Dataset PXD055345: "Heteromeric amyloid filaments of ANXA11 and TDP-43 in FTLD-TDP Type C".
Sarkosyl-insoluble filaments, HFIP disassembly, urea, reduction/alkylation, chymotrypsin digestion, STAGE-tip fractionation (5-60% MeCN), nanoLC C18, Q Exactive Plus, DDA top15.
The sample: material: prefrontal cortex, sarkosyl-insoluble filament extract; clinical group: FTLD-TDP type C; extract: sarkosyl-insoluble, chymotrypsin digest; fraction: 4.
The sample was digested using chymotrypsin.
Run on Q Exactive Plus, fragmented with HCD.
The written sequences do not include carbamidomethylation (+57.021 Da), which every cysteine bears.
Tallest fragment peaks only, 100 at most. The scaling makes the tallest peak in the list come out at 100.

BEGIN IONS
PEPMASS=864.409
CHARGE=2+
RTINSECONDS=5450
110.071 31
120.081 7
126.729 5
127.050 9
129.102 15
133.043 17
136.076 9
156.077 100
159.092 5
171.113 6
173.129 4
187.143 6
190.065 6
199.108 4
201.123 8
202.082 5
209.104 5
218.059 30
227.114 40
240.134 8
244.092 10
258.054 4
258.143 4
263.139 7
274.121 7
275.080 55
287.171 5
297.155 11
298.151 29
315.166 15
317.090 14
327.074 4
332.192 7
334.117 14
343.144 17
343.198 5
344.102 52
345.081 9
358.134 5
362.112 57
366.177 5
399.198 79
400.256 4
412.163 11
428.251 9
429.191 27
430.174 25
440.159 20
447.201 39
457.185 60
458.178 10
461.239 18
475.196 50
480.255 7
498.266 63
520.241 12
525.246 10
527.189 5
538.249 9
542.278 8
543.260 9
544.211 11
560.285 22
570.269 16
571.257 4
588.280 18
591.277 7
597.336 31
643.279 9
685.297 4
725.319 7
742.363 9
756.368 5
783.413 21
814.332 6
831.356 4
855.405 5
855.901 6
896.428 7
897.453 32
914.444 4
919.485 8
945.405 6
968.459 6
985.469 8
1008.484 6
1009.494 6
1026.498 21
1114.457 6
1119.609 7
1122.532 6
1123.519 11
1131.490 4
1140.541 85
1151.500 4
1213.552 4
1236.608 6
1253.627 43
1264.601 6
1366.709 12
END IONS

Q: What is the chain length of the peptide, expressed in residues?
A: 16 residues.

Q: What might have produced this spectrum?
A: CGGSLINENWVVTAAH (0.99)

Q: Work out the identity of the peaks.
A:
110.071	imm. H
133.043	a1
156.077	y1
159.092	imm. W
173.129	int. SL-28
190.065	a2
201.123	int. SL
202.082	int. GGS
209.104	y2-18
218.059	b2
227.114	y2
240.134	int. GSL-18
244.092	int. NE
258.143	int. GSL
275.080	b3
298.151	y3
315.166	int. GGSL
334.117	a4
343.198	int. VTAA
344.102	b4-18
358.134	int. NEN
362.112	b4
399.198	y4
412.163	int. ENW-18
428.251	int. SLIN
430.174	int. ENW
447.201	a5
457.185	b5-18
475.196	b5
480.255	y5-18
498.266	y5
544.211	int. NENW
560.285	a6
570.269	b6-18
588.280	b6
597.336	y6
685.297	b7-17
783.413	y7
814.332	b8-17
855.405	prec-18^2
855.901	prec-17^2
897.453	y8
945.405	b9
1008.484	y9-18
1009.494	y9-18 13C
1026.498	y9
1114.457	b10-17
1122.532	y10-18
1123.519	y10-17
1131.490	b10
1140.541	y10
1236.608	y11-17
1253.627	y11
1366.709	y12

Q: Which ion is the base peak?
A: m/z 156.077 is assigned as y1, that is, the last residue (H), charge 1+.